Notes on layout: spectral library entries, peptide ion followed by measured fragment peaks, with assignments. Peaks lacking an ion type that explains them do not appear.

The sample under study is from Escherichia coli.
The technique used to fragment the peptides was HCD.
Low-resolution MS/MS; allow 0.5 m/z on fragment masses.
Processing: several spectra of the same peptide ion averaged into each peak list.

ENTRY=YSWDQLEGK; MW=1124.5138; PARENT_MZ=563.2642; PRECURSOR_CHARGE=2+
(129.1,11) = y_1-H2O
(130.1,15) = y_1-NH3
(147.0,30) = y_1
(159.0,46) = Imm-W
(187.1,9) = y_2-NH3
(204.1,26) = y_2
(223.0,59) = a_2
(233.1,8) = b_2-H2O
(251.0,39) = b_2
(333.2,19) = y_3
(446.3,21) = y_4
(554.3,10) = prec-H2O++
(556.4,9) = y_5-H2O
(574.4,11) = y_5
(689.3,59) = y_6
(690.4,11) = y_6 isotope
(858.4,12) = y_7-NH3
(875.4,80) = y_7
(876.4,18) = y_7 isotope
(944.5,13) = y_8-H2O
(961.5,18) = b_8-H2O
(962.5,100) = y_8
(963.5,12) = y_8 isotope
Assignment confidence: confident, 99%

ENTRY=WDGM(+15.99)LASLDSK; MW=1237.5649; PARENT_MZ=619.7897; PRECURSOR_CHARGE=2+
(234.2,100) = y_2
(302.1,41) = b_2
(349.1,33) = y_3
(462.2,33) = y_4
(527.0,29) = y_10++
(549.3,56) = y_5
(733.5,62) = y_7
(937.5,68) = y_9
(1034.5,26) = y_10-H2O
(1052.6,75) = y_10
(1053.5,27) = y_10 isotope
(1074.6,27) = b_10-H2O
Assignment confidence: confident, 99%

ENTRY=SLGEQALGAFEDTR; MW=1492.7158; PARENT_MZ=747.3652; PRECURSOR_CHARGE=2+
(173.1,42) = a_2
(175.1,15) = y_1
(201.2,17) = b_2
(258.1,11) = b_3
(276.1,44) = y_2
(369.3,31) = b_4-H2O
(391.2,14) = y_3
(586.2,20) = b_6
(667.2,11) = y_5
(795.4,100) = y_7
(796.4,16) = y_7 isotope
(908.4,44) = y_8
(979.4,47) = y_9
(1107.5,21) = y_10
(1293.6,20) = y_12
(1294.8,18) = y_12 isotope
Assignment confidence: confident, 99%